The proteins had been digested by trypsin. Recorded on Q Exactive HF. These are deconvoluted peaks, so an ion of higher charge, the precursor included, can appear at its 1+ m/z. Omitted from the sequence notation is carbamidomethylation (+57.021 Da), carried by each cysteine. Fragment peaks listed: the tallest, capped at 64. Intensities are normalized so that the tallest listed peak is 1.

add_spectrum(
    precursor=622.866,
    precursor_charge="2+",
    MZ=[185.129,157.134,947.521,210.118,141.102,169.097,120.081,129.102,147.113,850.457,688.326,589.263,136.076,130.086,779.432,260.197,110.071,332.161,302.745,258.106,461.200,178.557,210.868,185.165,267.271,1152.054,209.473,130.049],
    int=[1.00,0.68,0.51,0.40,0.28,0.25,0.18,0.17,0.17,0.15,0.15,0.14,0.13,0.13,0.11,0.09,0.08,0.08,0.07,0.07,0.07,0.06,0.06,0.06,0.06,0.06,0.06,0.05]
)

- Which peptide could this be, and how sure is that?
    LALPAYEQVLK | secure, 99%

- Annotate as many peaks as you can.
  129.102: y1-H2O, 130.086: y1-NH3, 136.076: immonium Y, 141.102: internal PA-CO, 147.113: y1, 157.134: a2, 169.097: internal PA, 185.129: b2, 258.106: internal EQ, 260.197: y2, 332.161: internal PAY, 461.200: internal PAYE, 589.263: internal PAYEQ, 779.432: y6, 947.521: y8